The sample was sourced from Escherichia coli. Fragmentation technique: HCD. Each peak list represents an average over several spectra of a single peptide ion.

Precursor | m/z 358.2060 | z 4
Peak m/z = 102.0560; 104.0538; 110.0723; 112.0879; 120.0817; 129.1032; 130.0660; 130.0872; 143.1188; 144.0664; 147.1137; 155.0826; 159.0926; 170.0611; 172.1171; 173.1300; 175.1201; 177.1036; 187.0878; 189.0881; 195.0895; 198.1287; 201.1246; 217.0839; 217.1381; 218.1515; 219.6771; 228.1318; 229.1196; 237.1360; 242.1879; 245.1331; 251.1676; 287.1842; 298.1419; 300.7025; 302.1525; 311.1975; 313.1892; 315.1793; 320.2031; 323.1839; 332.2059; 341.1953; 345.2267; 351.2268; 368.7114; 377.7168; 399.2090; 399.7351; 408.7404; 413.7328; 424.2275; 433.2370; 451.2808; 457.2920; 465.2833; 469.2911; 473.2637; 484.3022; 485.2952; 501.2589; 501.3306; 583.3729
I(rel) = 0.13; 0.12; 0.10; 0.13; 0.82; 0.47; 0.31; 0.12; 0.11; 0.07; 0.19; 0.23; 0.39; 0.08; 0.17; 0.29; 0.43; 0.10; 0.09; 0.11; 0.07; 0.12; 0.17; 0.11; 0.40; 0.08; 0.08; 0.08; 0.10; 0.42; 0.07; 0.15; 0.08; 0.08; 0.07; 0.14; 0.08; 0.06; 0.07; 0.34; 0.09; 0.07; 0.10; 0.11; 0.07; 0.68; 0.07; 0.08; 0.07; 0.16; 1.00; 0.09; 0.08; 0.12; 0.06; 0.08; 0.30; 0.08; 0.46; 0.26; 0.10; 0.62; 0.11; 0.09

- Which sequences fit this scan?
  RTGWLDTVAVRR
Match confidence: very high
Other contenders: nothing close

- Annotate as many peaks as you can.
  imm R-NH3 112.0879
imm W 159.0926
y1 175.1201
y4²⁺ 251.1676
a3 287.1842
y5²⁺ 300.7025
b3 315.1793
y6²⁺ 351.2268
y7-H2O²⁺ 399.7351
y7²⁺ 408.7404
y8²⁺ 465.2833
a4 473.2637
y4-NH3 484.3022
b4 501.2589
y4 501.3306
y5-NH3 583.3729

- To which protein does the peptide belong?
  Adenylosuccinate synthetase (purA, P0A7D4), residues 307 to 318.

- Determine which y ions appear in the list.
  y1, y4, y5, y6, y7 and y8.

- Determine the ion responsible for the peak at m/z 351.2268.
  The annotation at m/z 351.2268 is y6²⁺, which stands for the last 6 residues (TVAVRR), charge 2+.

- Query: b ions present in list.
  b3 and b4.